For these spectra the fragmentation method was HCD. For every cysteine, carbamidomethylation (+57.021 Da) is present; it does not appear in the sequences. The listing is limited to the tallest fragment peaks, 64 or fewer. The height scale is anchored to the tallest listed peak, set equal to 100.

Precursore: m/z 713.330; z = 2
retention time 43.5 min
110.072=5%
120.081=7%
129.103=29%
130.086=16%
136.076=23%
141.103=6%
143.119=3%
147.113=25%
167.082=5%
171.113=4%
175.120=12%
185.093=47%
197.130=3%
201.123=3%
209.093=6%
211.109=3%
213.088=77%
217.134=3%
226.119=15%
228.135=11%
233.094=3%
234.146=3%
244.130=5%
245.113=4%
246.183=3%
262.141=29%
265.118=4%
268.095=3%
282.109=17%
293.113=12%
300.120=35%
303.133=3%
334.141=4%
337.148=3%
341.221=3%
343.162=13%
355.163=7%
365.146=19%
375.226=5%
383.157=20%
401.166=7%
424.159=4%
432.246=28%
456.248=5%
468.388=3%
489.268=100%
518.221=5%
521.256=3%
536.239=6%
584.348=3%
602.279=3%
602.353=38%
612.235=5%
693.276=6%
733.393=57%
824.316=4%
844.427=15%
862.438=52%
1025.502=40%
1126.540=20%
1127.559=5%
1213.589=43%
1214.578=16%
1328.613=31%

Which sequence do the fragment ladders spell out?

Precursor m/z = 713.330, charge = 2+, neutral mass = 1424.645 Da.

The y ions, taken from the C-terminus, build up from water plus a proton (19.018):
y1 147.113: +128.095 = K
y2 262.141: +115.028 = D
y3 375.226: +113.085 = L/I
y4 432.246: +57.020 = G
y5 489.268: +57.022 = G
y6 602.353: +113.085 = L/I
y7 733.393: +131.040 = M
y8 862.438: +129.045 = E
y9 1025.502: +163.064 = Y
y10 1126.540: +101.038 = T
y11 1213.589: +87.049 = S
y12 1328.613: +115.024 = D
The gap from the last y ion to the whole peptide (MH+) is 97.04, which corresponds to P

b ions read from the N-terminal end; the starting point is a proton (1.007):
b2 213.088: +212.081 = a mass that would fit D + P
b3 300.120: +87.032 = S
b4 401.166: +101.046 = T
b6 693.276: +292.110 = a mass that would fit E + Y
b7 824.316: +131.040 = M

We match the spectrum to PDSTYEMIGGLDK, calculated mass 1424.649 Da. The mass differences alone cannot distinguish L from I.

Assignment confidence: confident
Fragment ions: {"y1": 147.113, "y2": 262.141, "y3": 375.226, "y4": 432.246, "y5": 489.268, "y6": 602.353, "y7": 733.393, "y8": 862.438, "y9": 1025.502, "y10": 1126.540, "y11": 1213.589, "y12": 1328.613, "b2": 213.088, "b3": 300.120, "b4": 401.166, "b6": 693.276, "b7": 824.316, "y1-H2O": 129.103, "y1-NH3": 130.086, "y2-H2O": 244.130, "y2-NH3": 245.113, "y6-H2O": 584.348, "y8-H2O": 844.427, "b3-H2O": 282.109, "b4-H2O": 383.157, "a2": 185.093, "internal-IG-CO": 143.119, "internal-IG": 171.113, "internal-IGG": 228.135, "internal-TY": 265.118, "internal-YE": 293.113, "internal-IGGL": 341.221, "internal-GGLD": 343.162, "internal-YEM": 424.159, "immonium Y": 136.076}